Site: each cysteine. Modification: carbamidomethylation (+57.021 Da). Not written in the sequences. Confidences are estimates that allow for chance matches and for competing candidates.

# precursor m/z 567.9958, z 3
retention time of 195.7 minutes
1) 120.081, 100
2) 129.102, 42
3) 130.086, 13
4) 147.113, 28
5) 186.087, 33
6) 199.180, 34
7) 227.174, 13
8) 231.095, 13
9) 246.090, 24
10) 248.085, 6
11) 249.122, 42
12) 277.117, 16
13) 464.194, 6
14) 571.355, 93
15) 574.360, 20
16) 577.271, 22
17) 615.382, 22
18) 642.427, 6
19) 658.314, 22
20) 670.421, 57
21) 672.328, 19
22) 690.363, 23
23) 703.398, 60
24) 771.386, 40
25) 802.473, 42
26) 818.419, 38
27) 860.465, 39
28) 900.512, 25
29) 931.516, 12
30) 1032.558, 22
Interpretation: RVTTLVTEVESNLLK 99%
PTMs: none
Intensity explained: 61%
Taxon: Pseudomonas putida
Ion assignments: 120.081 [b2-NH3²⁺]; 129.102 [y1-H2O]; 130.086 [y1-NH3]; 147.113 [y1]; 199.180 [int LL-CO]; 227.174 [int LL]; 571.355 [b5]; 574.360 [y5]; 642.427 [a6]; 670.421 [b6]; 703.398 [y6]; 802.473 [y7]; 900.512 [b8]; 931.516 [y8]; 1032.558 [y9]
Probably mixed in: KGATGENLLQLLECR, 3+, precursor 567.97. Ions: 464.194 [y3]; 658.314 [b7]; 690.363 [y5]; 818.419 [y6]

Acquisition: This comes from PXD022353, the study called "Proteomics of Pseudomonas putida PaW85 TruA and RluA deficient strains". Derived from Pseudomonas putida KT2440. Experimental condition: strain: PaW85 (KT2440 isogenic); material: whole cells; genotype: rluA deletion; medium: M9 glucose + casamino acids; time: mid-log phase. Proteins were cut into peptides with trypsin. These spectra were measured on LTQ Orbitrap XL.